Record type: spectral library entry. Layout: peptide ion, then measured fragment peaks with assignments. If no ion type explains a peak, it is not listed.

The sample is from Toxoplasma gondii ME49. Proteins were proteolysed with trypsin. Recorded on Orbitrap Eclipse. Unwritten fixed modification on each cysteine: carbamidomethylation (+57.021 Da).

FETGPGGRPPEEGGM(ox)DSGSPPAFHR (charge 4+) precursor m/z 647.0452
120.080	49	imm(F)
175.118	14	y1
249.123	52	a2
277.118	42	b2
314.172	27	y5++
362.697	100	y6++
378.162	7	b3
459.246	8	y3
530.280	13	y4
627.335	67	y5
717.658	16	y21+++
724.388	98	y6
811.423	13	y7
868.443	32	y8
955.478	7	y9
978.462	16	b10-H2O
1027.464	7	y20++
1070.497	8	y10
ID confidence: 99%